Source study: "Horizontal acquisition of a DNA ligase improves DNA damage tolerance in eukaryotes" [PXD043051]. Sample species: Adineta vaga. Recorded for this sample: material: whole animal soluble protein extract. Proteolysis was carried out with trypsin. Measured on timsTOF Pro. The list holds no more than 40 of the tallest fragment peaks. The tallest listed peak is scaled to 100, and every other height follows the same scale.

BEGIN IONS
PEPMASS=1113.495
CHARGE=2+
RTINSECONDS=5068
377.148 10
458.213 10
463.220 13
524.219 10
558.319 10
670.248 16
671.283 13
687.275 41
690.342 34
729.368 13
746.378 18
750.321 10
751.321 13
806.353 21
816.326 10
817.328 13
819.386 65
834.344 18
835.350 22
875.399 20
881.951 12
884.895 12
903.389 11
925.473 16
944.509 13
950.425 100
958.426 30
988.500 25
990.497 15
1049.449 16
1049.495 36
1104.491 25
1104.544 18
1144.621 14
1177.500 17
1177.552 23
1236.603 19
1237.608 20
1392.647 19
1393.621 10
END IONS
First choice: YFFNDFSQQVMEDDTLAR (firm, 99%)
Mods: none
Backbone bonds with an ion: 9 of 17
Precursor neutral mass: 2224.975 Da
Peaks accounted for: y6 at 690.342; y7 at 819.386; y8 at 950.425; y9 at 1049.495; y10 at 1177.552; y12 at 1392.647; y15²⁺ at 884.895; y16²⁺ at 958.426; b3 at 458.213; b5 at 687.275; b6 at 834.344; b8 at 1049.449; b9 at 1177.500; b5-NH3 at 670.248; b6-H2O at 816.326; b6-NH3 at 817.328; a6 at 806.353; p-H2O²⁺ at 1104.491; FND internal at 377.148; FFND internal at 524.219